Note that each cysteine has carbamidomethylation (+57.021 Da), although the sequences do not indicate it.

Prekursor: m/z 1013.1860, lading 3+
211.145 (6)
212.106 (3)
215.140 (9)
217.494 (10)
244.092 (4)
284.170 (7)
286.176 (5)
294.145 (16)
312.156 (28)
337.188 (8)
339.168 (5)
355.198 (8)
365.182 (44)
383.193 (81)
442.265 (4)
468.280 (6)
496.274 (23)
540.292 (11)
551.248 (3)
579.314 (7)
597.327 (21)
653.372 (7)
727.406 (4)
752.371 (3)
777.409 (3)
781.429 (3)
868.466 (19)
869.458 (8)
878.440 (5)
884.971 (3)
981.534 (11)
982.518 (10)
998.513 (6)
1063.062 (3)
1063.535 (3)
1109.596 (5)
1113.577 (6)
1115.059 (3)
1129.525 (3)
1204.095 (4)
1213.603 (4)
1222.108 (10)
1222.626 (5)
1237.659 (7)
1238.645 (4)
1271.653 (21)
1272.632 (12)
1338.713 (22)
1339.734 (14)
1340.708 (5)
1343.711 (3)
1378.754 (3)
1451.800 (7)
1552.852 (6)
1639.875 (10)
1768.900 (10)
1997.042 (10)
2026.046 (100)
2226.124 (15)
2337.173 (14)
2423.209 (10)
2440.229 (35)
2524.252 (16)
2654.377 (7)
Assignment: (pyro)-QVTALTSQTENLESTITQQLSQIQQHK
Reliability: near certain
Modifications: cyclisation to pyroglutamate on the N-terminus
Calculated monoisotopic mass: 3036.5364 Da
Precursor error: -0.1 ppm
Matched intensity: 62%
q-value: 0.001
Neutral mass: 3036.536 Da
Order not fixed by the main ion series: Q1-T3, S7-Q8, N11-L12, H26-K27
Fragment ions: 284.170 y2; 540.292 y4; 653.372 y5; 781.429 y6; 868.466 y7; 981.534 y8; 1109.596 y9; 1237.659 y10; 1338.713 y11; 1451.800 y12; 1552.852 y13; 1639.875 y14; 1768.900 y15; 884.971 y15++; 998.513 y17++; 1063.062 y18++; 2226.124 y19; 1113.577 y19++; 1271.653 y22++; 312.156 b3; 383.193 b4; 496.274 b5; 597.327 b6; 2337.173 y20-NH3; 2423.209 y21-H2O; 2524.252 y22-H2O; 294.145 b3-H2O; 365.182 b4-H2O; 579.314 b6-H2O; 355.198 a4; 468.280 a5; 215.140 int(LT); 244.092 int(EN); 286.176 int(TAL); 442.265 int(LSQI)

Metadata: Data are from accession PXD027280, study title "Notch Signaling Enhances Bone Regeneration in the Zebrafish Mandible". Sample: Danio rerio. Experimental condition: material: regenerating mandible tissue. Proteolysis was carried out with trypsin. Acquisition was done on Q Exactive HF. Fragment peaks have been charge-reduced to 1+ wherever their charge could be determined.